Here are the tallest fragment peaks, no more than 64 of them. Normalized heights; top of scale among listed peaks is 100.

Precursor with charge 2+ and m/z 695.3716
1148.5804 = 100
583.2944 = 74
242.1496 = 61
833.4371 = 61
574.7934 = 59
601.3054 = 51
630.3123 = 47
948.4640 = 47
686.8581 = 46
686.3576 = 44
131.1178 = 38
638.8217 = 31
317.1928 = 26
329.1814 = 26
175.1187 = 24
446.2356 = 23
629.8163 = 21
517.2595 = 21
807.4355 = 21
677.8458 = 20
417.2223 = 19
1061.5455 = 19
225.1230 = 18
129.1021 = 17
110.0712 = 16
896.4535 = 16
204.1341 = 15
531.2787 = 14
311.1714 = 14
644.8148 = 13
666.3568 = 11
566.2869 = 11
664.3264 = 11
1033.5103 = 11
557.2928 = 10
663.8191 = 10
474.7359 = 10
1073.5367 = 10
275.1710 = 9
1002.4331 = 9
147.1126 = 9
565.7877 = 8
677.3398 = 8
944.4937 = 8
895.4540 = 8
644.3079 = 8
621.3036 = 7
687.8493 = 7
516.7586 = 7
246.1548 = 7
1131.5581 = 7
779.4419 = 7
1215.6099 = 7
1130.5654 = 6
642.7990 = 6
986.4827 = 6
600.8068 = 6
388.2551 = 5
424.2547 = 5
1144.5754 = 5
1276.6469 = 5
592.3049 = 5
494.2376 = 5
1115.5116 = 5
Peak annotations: 110.0712 -> imm H, 175.1187 -> y1, 225.1230 -> b2-NH3, 242.1496 -> b2, 246.1548 -> y2, 311.1714 -> b3-H2O, 317.1928 -> y3, 329.1814 -> b3, 417.2223 -> y7^2, 424.2547 -> b4-H2O, 446.2356 -> y4, 474.7359 -> y8^2, 531.2787 -> y9^2, 557.2928 -> b5, 565.7877 -> y10-H2O^2, 566.2869 -> y10-H2O^2+i, 574.7934 -> y10^2, 583.2944 -> y5, 629.8163 -> y11-H2O^2, 630.3123 -> y11-NH3^2, 638.8217 -> y11^2, 686.3576 -> parent-H2O^2, 686.8581 -> parent-NH3^2, 779.4419 -> a7, 807.4355 -> b7, 833.4371 -> y7, 944.4937 -> b8, 948.4640 -> y8, 1061.5455 -> y9, 1073.5367 -> b9, 1130.5654 -> y10-H2O, 1131.5581 -> y10-NH3, 1144.5754 -> b10, 1148.5804 -> y10, 1215.6099 -> b11, 1276.6469 -> y11
Candidate: IQSLDHIHEAAR
Posterior probability: 90%
Runners-up: none close
Formula: C59H96N20O19 | Theoretical neutral mass: 1388.7161 Da | Cleavages seen: 10 of 11 | Precursor neutral mass: 1388.729 Da
Likely interfering peptide: TSPAHGTAYDIAGK/2 at m/z 694.85, with 147.1126 -> y1, 204.1341 -> y2, 275.1710 -> y3, 388.2551 -> y4, 494.2376 -> b5, 895.4540 -> y9

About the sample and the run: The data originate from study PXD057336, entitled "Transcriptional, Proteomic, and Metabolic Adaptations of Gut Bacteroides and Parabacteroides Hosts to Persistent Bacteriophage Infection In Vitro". The peptides come from proteins digested with trypsin. The instrument was Orbitrap Exploris 480, and the fragmentation method was HCD.